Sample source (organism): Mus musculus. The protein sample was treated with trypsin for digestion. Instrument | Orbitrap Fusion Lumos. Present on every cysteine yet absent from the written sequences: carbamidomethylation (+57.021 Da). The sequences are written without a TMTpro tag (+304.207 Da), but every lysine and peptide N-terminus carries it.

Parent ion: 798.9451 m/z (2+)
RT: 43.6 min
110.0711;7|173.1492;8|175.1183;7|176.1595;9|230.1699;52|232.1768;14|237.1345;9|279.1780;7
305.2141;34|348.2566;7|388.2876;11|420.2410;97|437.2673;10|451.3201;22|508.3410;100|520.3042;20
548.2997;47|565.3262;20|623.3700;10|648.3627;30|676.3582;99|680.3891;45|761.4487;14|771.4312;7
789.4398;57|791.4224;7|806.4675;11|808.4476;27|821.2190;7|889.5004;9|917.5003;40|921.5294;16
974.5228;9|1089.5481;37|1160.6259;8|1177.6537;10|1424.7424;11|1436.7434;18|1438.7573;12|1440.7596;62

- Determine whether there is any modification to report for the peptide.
  Nope.

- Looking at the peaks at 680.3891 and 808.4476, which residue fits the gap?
  The separation is 128.0585, consistent with glutamine (Q) at residue mass 128.0586.

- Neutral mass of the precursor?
  1595.876 Da. Working: subtract the proton mass 1.00728 from the m/z, then multiply by 2.

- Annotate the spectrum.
  * 451.3201 = y1
* 508.3410 = y2
* 623.3700 = y3
* 680.3891 = y4
* 808.4476 = y5
* 921.5294 = y6
* 1177.6537 = y8
* 420.2410 = b1
* 548.2997 = b2
* 676.3582 = b3
* 789.4398 = b4
* 917.5003 = b5
* 974.5228 = b6
* 1089.5481 = b7
* 791.4224 = y5-NH3
* 1160.6259 = y8-NH3
* 771.4312 = b4-H2O
* 520.3042 = a2
* 648.3627 = a3
* 761.4487 = a4
* 889.5004 = a5
* 305.2141 = cleaved tag

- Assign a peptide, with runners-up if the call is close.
  1. DQQLQGDGK [near certain]

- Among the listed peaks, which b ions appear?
  b1, b2, b3, b4, b5, b6 and b7.

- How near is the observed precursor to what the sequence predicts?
  The calculated m/z equals 798.9455; accordingly, the error equals -0.5 ppm.

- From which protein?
  SERPINE1 mRNA-binding protein 1 (Serbp1, Q9CY58), residues 114 to 122.